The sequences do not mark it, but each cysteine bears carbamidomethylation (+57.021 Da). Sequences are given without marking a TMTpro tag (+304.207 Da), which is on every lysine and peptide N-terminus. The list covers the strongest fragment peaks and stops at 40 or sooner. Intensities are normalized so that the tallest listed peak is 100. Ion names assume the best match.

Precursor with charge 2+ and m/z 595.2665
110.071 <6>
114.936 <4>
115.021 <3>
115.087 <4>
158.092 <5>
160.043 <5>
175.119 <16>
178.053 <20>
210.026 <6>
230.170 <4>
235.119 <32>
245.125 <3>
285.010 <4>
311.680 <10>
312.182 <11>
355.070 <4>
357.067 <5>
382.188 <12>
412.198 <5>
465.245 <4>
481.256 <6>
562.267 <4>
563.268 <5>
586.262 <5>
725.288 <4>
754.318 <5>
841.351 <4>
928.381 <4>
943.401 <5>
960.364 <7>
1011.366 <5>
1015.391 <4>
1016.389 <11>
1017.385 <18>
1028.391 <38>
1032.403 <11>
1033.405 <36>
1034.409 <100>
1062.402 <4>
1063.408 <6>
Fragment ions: 175.12 y1, 725.29 y6, 465.25 b1, 754.32 b3, 841.35 b4, 928.38 b5, 158.09 y1-NH3, 245.13 y2-NH3, 586.26 parent-H2O(2+)
First choice: CECSSSR (strong)
Molecular formula: C38[13C]7H77N13[15N]2O18S2 | Calculated monoisotopic mass: 1188.5188 Da | Mass error: -0.3 ppm | Bond coverage: 5 of 6 | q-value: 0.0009 | Source protein: Integrin alpha-V (Itgav, P43406) | Location: 89-95 | Organism: Mus musculus | Precursor neutral mass: 1188.518 Da

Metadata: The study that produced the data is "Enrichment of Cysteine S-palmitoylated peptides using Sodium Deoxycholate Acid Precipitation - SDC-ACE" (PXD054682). Species listed for the study: Acyrthosiphon pisum and Mus musculus. Recorded for this sample: material: tissue membrane protein fraction (pooled TMT mix of six tissues); tmt channels: kidney, heart, brain, liver, brown adipose tissue, white adipose tissue (2 replicates each), tissue mixture; extract: SDC-ACE enriched de-palmitoylated peptides; method: TMTpro labelling, high pH RP fractionation, Orbitrap Exploris 480, HCD; fraction: high pH fraction 04. Protease: trypsin. The fragments were produced by HCD.